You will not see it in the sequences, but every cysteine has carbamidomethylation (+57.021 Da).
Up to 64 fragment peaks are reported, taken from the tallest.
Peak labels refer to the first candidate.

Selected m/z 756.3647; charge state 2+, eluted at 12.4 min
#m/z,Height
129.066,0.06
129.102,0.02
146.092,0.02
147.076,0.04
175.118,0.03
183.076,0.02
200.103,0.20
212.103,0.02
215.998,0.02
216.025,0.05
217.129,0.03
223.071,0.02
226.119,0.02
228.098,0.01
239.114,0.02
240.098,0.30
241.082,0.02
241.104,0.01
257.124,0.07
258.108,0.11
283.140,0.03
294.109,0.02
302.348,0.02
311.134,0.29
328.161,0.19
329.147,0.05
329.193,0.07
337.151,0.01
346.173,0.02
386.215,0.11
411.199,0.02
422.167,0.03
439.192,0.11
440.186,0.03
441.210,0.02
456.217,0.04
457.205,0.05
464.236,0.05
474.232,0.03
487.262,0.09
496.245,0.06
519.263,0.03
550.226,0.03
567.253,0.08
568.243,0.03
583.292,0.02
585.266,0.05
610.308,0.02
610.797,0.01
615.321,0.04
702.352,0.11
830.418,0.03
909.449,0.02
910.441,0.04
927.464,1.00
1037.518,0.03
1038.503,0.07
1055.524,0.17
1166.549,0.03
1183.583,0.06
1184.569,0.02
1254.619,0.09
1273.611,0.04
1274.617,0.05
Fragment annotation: y1 +R at 175.118, y3 +PG at 329.193, y4 +G at 386.215, y5 +T at 487.262, y6 +Q at 615.321, y7 +S at 702.352, y8 +Q at 830.418, y9 +P at 927.464, y9++ at 464.236, y10 +Q at 1055.524, y11 +Q at 1183.583, y12 +A at 1254.619, b2 +EQ at 258.108, b3 +A at 329.147, b4 +Q at 457.205, b5 +Q at 585.266, y9-H2O at 909.449, y9-NH3 at 910.441, y10-H2O at 1037.518, y10-NH3 at 1038.503, y10-H2O++ at 519.263, y11-NH3 at 1166.549, y11-H2O++ at 583.292, b2-H2O at 240.098, b2-NH3 at 241.082, b3-H2O at 311.134, b4-H2O at 439.192, b5-H2O at 567.253, internal-QA at 200.103, internal-GPG at 212.103, internal-QP at 226.119, internal-QQ at 257.124, internal-QAQ at 328.161, internal-QPQS at 441.210, internal-QAQQ at 456.217
Potential peptides:
#1 EQAQQPQSQTGPGR - high
Calculated mass: 1510.7124 Da
Mass error: +1.6 ppm
Cleavages seen: 11 of 13
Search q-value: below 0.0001

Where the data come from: Sampled organism(s): Giardia duodenalis assemblage B. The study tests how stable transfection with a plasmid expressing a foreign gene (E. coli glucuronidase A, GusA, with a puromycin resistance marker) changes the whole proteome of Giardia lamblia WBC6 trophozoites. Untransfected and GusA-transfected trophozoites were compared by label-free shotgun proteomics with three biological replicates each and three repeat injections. Experimental condition: strain: WBC6; material: trophozoites; genotype: wild type (untransfected); medium: modified TYI-S-33. Protease: trypsin. Instrument used: Q Exactive HF. Fragmentation used: HCD.